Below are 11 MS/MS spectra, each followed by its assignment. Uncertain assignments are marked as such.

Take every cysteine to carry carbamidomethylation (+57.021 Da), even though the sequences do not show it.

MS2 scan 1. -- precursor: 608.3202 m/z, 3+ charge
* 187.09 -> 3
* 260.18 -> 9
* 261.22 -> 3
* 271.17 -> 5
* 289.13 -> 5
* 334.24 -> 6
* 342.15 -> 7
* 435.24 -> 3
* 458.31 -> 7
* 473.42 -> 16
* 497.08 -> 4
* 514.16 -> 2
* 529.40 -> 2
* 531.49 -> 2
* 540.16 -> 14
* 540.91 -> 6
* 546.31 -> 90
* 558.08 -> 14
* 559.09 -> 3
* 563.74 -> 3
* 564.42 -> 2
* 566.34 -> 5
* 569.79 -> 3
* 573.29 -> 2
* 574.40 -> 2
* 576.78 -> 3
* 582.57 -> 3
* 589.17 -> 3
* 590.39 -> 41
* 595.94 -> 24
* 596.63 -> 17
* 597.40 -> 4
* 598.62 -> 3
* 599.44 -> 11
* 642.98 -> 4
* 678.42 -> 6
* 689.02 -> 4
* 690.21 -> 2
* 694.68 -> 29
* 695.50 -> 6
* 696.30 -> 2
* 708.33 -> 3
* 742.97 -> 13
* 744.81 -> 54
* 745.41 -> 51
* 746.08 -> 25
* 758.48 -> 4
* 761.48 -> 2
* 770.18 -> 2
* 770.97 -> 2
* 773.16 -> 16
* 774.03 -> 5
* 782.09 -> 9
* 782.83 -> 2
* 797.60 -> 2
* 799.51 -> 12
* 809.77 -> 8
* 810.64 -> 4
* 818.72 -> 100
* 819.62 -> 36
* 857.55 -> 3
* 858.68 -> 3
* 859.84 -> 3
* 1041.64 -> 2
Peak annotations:
- 260.18: y2
- 531.49: y5
- 529.40: y10++
- 558.08: y11++
- 694.68: y13++
- 744.81: y14++
- 818.72: y15++
- 546.31: y15+++
- 187.09: b2
- 334.24: b3
- 435.24: b4
- 708.33: b6
- 782.09: b15++
- 540.16: y15-H2O+++
- 773.16: b15-H2O++
- 809.77: y15-H2O++ or y15-NH3++
Top candidate: DAFTCLGGLIDKVGDLK selected as M+1
Confidence in the match: confident
Modifications: only the fixed ones | Calculated monoisotopic mass: 1820.9342 Da | Source protein: TOG domain-containing protein (CHLRE_03g149800v5, A0A2K3DVM6)

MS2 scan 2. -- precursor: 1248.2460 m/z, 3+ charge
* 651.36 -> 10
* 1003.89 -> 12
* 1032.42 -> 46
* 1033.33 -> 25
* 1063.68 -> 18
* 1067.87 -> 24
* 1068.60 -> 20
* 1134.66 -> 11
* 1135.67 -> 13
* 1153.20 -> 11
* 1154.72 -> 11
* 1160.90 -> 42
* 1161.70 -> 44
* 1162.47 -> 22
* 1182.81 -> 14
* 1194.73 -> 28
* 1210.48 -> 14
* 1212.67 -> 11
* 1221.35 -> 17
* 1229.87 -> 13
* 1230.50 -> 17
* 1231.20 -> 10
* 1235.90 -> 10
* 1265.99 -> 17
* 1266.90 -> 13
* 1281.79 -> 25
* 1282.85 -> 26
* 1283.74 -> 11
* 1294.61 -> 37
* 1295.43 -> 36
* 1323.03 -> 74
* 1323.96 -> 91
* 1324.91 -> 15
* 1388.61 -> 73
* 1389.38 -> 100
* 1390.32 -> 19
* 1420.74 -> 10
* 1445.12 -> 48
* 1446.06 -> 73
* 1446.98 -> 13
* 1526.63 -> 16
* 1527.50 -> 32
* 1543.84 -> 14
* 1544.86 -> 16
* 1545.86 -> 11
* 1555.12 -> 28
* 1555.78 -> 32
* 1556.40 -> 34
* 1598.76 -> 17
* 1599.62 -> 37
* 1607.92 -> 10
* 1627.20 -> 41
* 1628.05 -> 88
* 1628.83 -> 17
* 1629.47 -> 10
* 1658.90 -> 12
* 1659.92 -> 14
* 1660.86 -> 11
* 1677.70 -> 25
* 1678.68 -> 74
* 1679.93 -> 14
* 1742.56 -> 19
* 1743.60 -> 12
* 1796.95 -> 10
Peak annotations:
- 651.36: y5
- 1063.68: y9
- 1134.66: y10
- 1281.79: y11
- 1543.84: y13
- 1658.90: y14
- 1003.89: y17++
- 1067.87: y19++
- 1160.90: y20++
- 1265.99: y22++
- 1323.03: y24++
- 1388.61: y25++
- 1445.12: y26++
- 1555.12: y28++
- 1598.76: y29++
- 1627.20: y30++
- 1161.70: y32+++
- 1210.48: b12
- 1420.74: b14
- 1677.70: b16
- 1230.50: b23++
- 1032.42: y18++ or b20-H2O++
- 1294.61: y23++ or b24-H2O++
- 1526.63: y27++ or y13-NH3
Top candidate: CPETGSGYIMGGPIWAGPIHDFDFAGELLAEFER selected as M+3
Confidence in the match: confident
Modifications: only the fixed ones | Calculated monoisotopic mass: 3738.7123 Da | Source protein: tRNA (guanine(26)-N(2))-dimethyltransferase (CHLRE_10g422000v5, A0A2K3D992)

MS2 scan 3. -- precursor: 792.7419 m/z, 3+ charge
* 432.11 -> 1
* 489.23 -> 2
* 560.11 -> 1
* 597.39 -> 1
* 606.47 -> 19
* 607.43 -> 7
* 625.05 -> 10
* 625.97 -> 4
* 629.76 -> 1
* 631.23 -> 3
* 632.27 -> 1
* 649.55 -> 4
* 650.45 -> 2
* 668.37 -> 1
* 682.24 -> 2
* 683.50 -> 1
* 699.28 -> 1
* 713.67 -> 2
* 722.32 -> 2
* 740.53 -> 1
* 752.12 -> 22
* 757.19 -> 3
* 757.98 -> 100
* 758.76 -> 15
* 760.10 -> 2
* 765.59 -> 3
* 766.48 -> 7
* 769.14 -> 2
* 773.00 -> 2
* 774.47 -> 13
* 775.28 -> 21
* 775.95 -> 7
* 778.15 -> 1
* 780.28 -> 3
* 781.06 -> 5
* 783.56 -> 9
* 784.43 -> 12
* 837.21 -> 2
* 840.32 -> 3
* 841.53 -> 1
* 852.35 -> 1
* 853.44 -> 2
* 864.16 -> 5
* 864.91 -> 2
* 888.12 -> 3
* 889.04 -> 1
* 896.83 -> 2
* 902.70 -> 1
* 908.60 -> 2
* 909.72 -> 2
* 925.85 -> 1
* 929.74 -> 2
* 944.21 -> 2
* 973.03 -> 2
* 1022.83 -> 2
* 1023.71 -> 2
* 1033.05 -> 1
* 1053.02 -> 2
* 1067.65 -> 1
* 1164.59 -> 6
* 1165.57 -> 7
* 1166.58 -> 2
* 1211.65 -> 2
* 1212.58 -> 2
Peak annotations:
- 489.23: y4
- 606.47: y12++
- 840.32: b8
- 1164.59: b11
- 908.60: b18++
- 944.21: b19++
Top candidate: IPLMCGPAPVQPPATTIAAGCPR selected as M+1
Confidence in the match: fairly confident
Modifications: only the fixed ones | Calculated monoisotopic mass: 2374.1960 Da | Source protein: Uncharacterized protein (CHLRE_14g631100v5, A0A2K3CYQ1)

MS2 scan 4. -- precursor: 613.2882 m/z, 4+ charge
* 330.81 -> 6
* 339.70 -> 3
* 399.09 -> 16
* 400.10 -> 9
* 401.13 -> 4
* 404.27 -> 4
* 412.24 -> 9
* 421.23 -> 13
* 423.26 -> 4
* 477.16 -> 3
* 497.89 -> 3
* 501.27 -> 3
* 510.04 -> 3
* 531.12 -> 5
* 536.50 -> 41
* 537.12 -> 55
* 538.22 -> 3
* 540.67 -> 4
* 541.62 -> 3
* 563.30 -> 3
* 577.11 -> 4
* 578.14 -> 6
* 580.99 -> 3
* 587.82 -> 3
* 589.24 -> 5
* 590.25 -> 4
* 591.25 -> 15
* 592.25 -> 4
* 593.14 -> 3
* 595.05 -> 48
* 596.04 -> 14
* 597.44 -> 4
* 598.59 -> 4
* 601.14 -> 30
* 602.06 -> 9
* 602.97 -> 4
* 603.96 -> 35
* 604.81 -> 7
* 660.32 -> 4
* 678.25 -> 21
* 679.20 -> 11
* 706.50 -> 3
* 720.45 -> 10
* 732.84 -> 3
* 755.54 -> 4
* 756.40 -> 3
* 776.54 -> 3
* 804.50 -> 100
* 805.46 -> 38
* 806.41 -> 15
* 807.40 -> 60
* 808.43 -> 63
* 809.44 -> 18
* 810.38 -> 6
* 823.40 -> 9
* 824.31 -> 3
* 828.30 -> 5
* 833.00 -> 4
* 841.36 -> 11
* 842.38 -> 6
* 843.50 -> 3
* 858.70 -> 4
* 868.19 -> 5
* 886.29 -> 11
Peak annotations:
- 536.50: y13+++
- 886.29: y14++
- 591.25: y14+++
- 423.26: b4
- 678.25: b7
- 841.36: b8
- 421.23: b8++
- 660.32: b7-H2O
- 804.50: y13++ or y6
- 679.20: b7 M+1
- 842.38: b8 M+1
Top candidate: HLTAPSAYPDAEDYIEDQKER selected as M+2
Confidence in the match: tentative
Also possible: HLTAPSAYPDAEDYIEDQ(deam)KER selected as M+1 [doubtful]
A deamidated peptide is hard to tell from a heavier isotope of the unmodified one.

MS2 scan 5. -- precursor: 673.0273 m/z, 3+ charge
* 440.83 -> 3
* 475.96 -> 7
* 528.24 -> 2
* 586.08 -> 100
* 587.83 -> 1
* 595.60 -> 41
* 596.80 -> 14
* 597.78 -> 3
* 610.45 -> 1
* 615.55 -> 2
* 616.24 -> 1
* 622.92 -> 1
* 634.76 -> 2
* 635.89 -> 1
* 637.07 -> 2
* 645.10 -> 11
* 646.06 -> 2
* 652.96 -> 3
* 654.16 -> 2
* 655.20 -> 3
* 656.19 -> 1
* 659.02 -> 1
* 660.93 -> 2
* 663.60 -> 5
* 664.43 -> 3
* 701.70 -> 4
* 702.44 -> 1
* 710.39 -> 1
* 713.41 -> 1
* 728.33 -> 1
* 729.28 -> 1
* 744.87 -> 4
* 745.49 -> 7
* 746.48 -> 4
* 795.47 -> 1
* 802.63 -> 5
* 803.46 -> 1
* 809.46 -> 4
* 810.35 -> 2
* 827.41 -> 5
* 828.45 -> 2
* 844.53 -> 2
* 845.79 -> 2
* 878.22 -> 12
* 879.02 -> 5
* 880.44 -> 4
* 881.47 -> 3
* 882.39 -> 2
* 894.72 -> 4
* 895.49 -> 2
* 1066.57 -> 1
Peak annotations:
- 595.60: y12++
- 645.10: y13++
- 744.87: y15++
- 802.63: y16++
- 894.72: y18++
- 528.24: b7
- 827.41: b10
- 809.46: b10-H2O
- 810.35: b10-H2O M+1
- 828.45: b10 M+1
Top candidate: GGGGPSDSLVPAAPPGTRPIGR selected as M+1
Confidence in the match: fairly confident
Modifications: none | Calculated monoisotopic mass: 2015.0548 Da | Source protein: RRM domain-containing protein (CHLRE_01g024200v5, A0A2K3E6B7)

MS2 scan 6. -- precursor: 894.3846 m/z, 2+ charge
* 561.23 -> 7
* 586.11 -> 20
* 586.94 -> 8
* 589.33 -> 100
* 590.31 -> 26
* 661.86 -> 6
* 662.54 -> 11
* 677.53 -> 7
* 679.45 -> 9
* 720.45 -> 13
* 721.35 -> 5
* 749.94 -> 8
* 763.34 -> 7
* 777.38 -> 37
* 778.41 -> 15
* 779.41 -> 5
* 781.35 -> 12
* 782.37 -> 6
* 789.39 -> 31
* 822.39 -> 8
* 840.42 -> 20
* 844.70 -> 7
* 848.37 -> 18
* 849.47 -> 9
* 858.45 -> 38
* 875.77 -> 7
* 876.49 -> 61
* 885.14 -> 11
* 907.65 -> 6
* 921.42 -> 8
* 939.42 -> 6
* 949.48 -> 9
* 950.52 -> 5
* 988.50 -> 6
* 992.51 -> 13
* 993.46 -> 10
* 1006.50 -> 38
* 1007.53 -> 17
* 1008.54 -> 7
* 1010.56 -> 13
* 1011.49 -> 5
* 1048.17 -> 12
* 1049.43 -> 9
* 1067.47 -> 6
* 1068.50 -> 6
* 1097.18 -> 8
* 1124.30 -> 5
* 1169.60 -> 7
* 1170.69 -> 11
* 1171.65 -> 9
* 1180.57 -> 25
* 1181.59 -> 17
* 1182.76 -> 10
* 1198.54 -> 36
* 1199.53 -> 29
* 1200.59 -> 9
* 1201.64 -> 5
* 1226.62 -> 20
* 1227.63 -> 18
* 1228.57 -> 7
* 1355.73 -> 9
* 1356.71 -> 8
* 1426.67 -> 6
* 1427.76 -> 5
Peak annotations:
- 589.33: y5
- 720.45: y6
- 777.38: y7
- 848.37: y8
- 949.48: y9
- 1006.50: y10
- 1169.60: y11
- 1226.62: y12
- 1355.73: y13
- 858.45: y17++
- 561.23: b6
- 781.35: b8
- 939.42: b10
- 1010.56: b11
- 1067.47: b12
- 1198.54: b13
- 988.50: y10-H2O
- 763.34: b8-H2O
- 921.42: b10-H2O
- 992.51: b11-H2O
- 1049.43: b12-H2O
- 1180.57: b13-H2O
- 885.14: prec-H2O++
- 721.35: y6 M+1
- 778.41: y7 M+1
- 782.37: b8 M+1
- 849.47: y8 M+1
- 950.52: y9 M+1
- 993.46: b11-H2O M+1
- 1007.53: y10 M+1
- 1011.49: b11 M+1
- 1181.59: b13-H2O M+1
- 1199.53: b13 M+1
- 1227.63: y12 M+1
- 1356.71: y13 M+1
Top candidate: AMSAAEGYGTAGMPMDAR selected as M+1
Confidence in the match: confident
Modifications: none | Calculated monoisotopic mass: 1785.7484 Da | Source protein: Protein kinase domain-containing protein (CHLRE_16g664850v5, A0A2K3CTS3)

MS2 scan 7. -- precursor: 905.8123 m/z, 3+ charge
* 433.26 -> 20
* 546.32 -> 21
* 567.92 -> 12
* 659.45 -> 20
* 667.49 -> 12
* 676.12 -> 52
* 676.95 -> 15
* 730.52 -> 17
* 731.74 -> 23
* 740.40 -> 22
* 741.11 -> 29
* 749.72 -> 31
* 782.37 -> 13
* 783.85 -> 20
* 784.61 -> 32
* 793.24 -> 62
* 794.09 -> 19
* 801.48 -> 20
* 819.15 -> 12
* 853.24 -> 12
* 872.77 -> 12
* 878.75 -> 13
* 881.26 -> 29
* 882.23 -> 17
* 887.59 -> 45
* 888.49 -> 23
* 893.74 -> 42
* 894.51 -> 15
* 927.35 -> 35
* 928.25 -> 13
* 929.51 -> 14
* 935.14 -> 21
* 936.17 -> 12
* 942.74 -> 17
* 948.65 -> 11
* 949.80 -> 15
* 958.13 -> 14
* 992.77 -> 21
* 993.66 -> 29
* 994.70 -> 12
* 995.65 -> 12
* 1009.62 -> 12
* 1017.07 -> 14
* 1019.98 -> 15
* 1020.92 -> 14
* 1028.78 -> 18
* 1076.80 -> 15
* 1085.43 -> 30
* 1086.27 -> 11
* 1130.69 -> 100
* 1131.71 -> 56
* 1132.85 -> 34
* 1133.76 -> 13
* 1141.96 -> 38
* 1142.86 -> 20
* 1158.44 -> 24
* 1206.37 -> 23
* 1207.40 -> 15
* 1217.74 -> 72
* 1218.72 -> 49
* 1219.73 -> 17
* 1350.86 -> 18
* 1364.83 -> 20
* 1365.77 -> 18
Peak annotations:
- 433.26: y3
- 546.32: y4
- 659.45: y5
- 730.52: y6
- 801.48: y7
- 1130.69: y10
- 1217.74: y11
- 1364.83: y12
- 893.74: b9
- 992.77: b10
- 567.92: b12++
- 1350.86: b14
- 676.12: b14++
- 749.72: b15++
- 793.24: b16++
- 1028.78: b21++
- 1085.43: b22++
- 1141.96: b23++
- 1206.37: b24++
- 948.65: b19-H2O++
- 1131.71: y10 M+1
- 1218.72: y11 M+1
- 1365.77: y12 M+1
Top candidate: KTPADAPLVVAADTFSPTMAALLEER selected as M+1
Confidence in the match: confident
Modifications: none | Calculated monoisotopic mass: 2713.3997 Da | Source protein: Clathrin adaptor alpha/beta/gamma-adaptin appendage Ig-like subdomain domain-containing protein (CHLRE_12g488850v5, A0A2K3D282)

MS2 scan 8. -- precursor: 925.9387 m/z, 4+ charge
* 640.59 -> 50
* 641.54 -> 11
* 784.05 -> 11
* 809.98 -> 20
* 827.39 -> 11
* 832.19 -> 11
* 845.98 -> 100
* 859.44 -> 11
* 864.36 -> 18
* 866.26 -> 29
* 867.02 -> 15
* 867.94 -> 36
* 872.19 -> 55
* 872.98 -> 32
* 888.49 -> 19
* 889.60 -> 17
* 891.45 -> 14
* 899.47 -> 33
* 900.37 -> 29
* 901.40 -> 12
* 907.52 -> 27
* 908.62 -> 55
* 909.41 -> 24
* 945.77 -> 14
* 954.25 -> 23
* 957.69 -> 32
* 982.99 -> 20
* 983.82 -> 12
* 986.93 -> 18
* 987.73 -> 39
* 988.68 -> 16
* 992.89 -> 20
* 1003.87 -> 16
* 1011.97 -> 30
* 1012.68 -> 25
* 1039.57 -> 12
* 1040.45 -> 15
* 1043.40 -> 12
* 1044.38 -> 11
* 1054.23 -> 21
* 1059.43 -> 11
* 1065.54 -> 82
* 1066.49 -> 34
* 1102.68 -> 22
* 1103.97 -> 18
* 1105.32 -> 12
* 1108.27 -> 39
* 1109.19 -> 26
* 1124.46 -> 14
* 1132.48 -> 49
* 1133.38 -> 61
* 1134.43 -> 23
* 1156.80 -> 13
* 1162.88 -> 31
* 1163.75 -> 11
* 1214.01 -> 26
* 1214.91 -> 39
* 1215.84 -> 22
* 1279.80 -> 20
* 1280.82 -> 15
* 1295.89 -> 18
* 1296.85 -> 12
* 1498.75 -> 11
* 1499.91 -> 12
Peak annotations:
- 888.49: y7
- 1103.97: y18++
- 1132.48: y19++
- 1214.01: y20++
- 1040.45: b9
- 1039.57: b18++
Top candidate: SEYQCSIDGAYYGTTFPHLLLMTYPMYRPPK selected as M+1
Confidence in the match: tentative

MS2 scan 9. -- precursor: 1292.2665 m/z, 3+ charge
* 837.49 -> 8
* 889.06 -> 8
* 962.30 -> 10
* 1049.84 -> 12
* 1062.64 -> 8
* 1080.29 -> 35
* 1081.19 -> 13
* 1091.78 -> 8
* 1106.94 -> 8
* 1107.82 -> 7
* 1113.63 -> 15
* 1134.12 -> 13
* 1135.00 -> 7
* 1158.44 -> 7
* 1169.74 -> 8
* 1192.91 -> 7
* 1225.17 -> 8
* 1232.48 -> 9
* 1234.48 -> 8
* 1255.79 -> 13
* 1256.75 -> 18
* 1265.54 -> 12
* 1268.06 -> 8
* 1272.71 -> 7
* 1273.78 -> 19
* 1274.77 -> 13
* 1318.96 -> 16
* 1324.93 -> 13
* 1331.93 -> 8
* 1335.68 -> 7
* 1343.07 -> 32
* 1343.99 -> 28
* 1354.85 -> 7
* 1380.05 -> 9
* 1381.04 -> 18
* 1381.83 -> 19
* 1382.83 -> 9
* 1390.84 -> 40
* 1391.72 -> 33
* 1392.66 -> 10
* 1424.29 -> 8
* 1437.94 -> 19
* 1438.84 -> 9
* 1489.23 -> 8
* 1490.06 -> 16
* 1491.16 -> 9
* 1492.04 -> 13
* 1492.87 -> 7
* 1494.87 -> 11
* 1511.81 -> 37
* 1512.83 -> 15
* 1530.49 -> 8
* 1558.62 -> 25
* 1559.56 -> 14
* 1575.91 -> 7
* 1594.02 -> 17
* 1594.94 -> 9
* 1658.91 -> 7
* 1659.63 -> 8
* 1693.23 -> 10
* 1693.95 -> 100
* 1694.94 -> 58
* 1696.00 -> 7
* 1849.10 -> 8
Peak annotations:
- 1335.68: y11
- 1080.29: y20++
- 1324.93: y24++
- 1381.83: y25++
- 1494.87: y27++
- 1530.49: y28++
- 1658.91: y31++
- 1113.63: b11
- 1558.62: y29++ or y14-H2O
Top candidate: IADQMEAGALILMDQDPGEKGDALGLDDDVN(deam)DEMIR
Confidence in the match: tentative
Also possible: IADQMEAGALILMDQDPGEKGDALGLDDDVNDEMIR selected as M+1 [doubtful]; IADQMEAGALILMDQ(deam)DPGEKGDALGLDDDVNDEMIR [doubtful]
A deamidated peptide is hard to tell from a heavier isotope of the unmodified one.
Source protein: Bifunctional lysine-specific demethylase and histidyl-hydroxylase (CHLRE_07g356600v5, A0A2K3DLP9)

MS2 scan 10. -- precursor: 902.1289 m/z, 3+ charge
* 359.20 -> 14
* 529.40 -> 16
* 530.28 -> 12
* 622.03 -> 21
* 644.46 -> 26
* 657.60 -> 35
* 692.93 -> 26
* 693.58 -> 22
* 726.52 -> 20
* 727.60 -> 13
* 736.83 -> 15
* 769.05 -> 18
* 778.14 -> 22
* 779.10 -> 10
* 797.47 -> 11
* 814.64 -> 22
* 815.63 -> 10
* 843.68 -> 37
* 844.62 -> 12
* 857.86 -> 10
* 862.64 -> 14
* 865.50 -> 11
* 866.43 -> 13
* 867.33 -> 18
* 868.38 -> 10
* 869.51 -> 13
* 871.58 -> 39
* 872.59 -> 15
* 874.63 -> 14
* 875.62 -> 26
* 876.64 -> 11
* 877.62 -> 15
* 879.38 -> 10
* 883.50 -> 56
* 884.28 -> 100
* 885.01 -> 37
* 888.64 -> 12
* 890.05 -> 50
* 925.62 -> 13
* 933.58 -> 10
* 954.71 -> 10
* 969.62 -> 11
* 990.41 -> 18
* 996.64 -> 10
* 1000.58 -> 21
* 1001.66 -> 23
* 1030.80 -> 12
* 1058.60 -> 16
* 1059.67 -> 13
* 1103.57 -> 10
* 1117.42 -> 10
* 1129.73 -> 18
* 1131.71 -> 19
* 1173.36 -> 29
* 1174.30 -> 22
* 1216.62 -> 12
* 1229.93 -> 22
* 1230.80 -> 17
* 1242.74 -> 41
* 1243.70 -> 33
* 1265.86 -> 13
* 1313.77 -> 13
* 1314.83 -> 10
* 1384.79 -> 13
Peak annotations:
- 359.20: y3
- 529.40: y5
- 644.46: y6
- 814.64: y8
- 871.58: y9
- 1000.58: y10
- 1131.71: y11
- 1058.60: b10
- 1129.73: b11
- 1242.74: b12
- 1313.77: b13
- 657.60: b13++
- 1384.79: b14
- 692.93: b14++
- 1030.80: b21++
- 1173.36: b24++
- 1229.93: b25++
- 778.14: b16-H2O++
- 843.68: b17-H2O++
- 815.63: y8 M+1
- 872.59: y9 M+1
- 1059.67: b10 M+1
- 1243.70: b12 M+1
- 1314.83: b13 M+1
Top candidate: VPAENYLEAAAIAASTMEGGLDGLLAR selected as M+1
Confidence in the match: fairly confident
Modifications: none | Calculated monoisotopic mass: 2702.3585 Da | Source protein: Coatomer subunit beta' (CHLRE_02g118500v5, A8JGS8)

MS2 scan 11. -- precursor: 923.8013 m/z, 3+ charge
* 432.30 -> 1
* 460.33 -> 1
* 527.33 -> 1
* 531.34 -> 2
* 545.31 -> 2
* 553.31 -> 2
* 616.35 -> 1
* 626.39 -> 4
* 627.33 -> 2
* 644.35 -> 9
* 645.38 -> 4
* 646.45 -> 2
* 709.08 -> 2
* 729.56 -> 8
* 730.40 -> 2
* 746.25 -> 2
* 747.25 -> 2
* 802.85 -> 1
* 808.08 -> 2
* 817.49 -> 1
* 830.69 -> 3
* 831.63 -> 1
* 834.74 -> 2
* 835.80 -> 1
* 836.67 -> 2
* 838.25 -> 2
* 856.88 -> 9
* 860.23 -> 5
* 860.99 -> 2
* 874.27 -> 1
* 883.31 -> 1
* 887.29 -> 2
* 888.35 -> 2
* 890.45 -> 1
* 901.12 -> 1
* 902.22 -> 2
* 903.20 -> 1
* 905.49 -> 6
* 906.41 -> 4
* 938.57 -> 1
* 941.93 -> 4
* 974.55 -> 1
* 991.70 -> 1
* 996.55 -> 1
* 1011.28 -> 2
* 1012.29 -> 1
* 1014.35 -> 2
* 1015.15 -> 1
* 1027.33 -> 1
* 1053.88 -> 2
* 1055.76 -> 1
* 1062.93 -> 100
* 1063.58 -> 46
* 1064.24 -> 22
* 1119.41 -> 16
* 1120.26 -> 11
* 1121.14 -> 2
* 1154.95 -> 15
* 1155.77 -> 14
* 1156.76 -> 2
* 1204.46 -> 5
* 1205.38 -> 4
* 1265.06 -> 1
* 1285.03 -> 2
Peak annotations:
- 1062.93: y21++
- 1119.41: y22++
- 1154.95: y23++
- 1204.46: y24++
- 644.35: b6
- 626.39: b6-H2O
- 627.33: b6-H2O M+1
- 645.38: b6 M+1
Top candidate: VTCVALPPESVGGRPLVAAGCEDGSLR selected as M+2
Confidence in the match: fairly confident
Modifications: only the fixed ones | Calculated monoisotopic mass: 2766.3793 Da | Source protein: Uncharacterized protein (CHLRE_12g498150v5, A0A2K3D3E8)

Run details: The sample was obtained from Chlamydomonas reinhardtii. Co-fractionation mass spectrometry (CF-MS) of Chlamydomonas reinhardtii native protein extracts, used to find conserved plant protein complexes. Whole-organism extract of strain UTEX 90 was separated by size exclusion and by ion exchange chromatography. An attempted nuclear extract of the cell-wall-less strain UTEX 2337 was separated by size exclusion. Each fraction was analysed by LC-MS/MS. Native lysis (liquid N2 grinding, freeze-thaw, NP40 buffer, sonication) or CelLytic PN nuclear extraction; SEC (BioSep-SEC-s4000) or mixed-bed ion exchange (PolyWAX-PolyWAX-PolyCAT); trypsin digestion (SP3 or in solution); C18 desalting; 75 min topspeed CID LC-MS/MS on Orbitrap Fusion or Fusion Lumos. Proteolysis: trypsin. Fragment masses are of low resolution, good to about 0.5 m/z.